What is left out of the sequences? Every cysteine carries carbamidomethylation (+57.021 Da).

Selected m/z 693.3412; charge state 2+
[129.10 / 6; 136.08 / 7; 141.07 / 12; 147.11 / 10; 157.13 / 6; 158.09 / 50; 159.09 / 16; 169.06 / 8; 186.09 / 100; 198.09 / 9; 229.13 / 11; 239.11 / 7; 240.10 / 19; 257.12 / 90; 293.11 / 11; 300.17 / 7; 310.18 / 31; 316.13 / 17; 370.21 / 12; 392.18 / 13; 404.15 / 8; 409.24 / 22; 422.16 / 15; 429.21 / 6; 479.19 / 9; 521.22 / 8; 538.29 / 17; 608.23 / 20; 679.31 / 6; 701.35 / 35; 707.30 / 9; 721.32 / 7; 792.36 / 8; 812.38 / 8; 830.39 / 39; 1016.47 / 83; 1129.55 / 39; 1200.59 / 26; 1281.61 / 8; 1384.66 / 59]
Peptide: NAALWEYEVYK
ID confidence: 0.99
Lower-ranked matches: none in contention
Mods: none
Elemental formula: C66H92N14O19
Calculated mass: 1384.6663 Da
Error: +1.1 ppm
Share of listed intensity explained: 86%
Bonds covered: 9 of 10
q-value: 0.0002
Order not fixed by the main ion series: N1-A2
Peak identities:
[129.10 / 6 <y1-H2O>; 136.08 / 7 <imm(Y)>; 141.07 / 12 <n/a>; 147.11 / 10 <y1>; 157.13 / 6 <n/a>; 158.09 / 50 <a2>; 159.09 / 16 <imm(W)>; 169.06 / 8 <b2-NH3>; 186.09 / 100 <b2>; 198.09 / 9 <n/a>; 229.13 / 11 <a3>; 239.11 / 7 <b3-H2O>; 240.10 / 19 <b3-NH3>; 257.12 / 90 <b3>; 293.11 / 11 <int EY>; 300.17 / 7 <int LW>; 310.18 / 31 <y2>; 316.13 / 17 <int WE>; 370.21 / 12 <b4>; 392.18 / 13 <int YEV>; 404.15 / 8 <int EYE-H2O>; 409.24 / 22 <y3>; 422.16 / 15 <int EYE>; 429.21 / 6 <int LWE>; 479.19 / 9 <int WEY>; 521.22 / 8 <int EYEV>; 538.29 / 17 <y4>; 608.23 / 20 <int WEYE>; 679.31 / 6 <n/a>; 701.35 / 35 <y5>; 707.30 / 9 <n/a>; 721.32 / 7 <n/a>; 792.36 / 8 <n/a>; 812.38 / 8 <y6-H2O>; 830.39 / 39 <y6>; 1016.47 / 83 <y7>; 1129.55 / 39 <y8>; 1200.59 / 26 <y9>; 1281.61 / 8 <n/a>; 1384.66 / 59 <n/a>]

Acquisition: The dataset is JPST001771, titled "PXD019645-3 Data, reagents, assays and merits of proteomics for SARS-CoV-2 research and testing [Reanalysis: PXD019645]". The peptides come from proteins digested with trypsin. Analysis was carried out on Orbitrap Fusion Lumos.